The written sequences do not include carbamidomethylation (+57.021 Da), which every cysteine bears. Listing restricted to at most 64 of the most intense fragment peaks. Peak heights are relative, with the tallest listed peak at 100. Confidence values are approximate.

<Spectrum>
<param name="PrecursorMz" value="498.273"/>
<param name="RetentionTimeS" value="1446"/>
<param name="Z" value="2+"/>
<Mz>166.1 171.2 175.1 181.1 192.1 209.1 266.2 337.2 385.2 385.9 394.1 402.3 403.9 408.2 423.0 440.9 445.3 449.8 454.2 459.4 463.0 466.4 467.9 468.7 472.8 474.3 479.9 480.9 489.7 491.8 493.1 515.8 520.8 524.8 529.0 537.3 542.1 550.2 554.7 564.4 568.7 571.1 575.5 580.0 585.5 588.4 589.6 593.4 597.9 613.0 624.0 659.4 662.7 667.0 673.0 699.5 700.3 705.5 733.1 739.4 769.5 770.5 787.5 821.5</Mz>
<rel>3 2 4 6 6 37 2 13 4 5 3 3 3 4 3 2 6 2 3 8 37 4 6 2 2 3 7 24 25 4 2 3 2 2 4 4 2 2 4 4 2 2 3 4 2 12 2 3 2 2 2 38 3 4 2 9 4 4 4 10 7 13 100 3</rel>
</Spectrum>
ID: AHQAEGKVR
ID confidence: confident
Formula: C41H70N16O13
Share of listed intensity explained: 58%
Bonds covered: 7 of 8
Source protein: Peroxiredoxin-5 (PRDX5, A0A6J0UH51)
Location: 131-139
Protein's organism: Pogona vitticeps
Measured neutral mass: 994.531 Da
Order taken from the database: K7-V8
Identified fragments: 175.1 = y1, 402.3 = y3, 459.4 = y4, 588.4 = y5, 659.4 = y6, 787.5 = y7, 463.0 = y8++, 209.1 = b2, 337.2 = b3, 408.2 = b4, 537.3 = b5, 821.5 = b8, 769.5 = y7-H2O, 770.5 = y7-NH3, 181.1 = a2, 589.6 = y5 iso1

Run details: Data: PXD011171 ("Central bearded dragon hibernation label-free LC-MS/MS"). The sample derives from Pogona vitticeps. The protease used was trypsin. The instrument used was Orbitrap Fusion Lumos. Fragment tolerance: 0.5 m/z.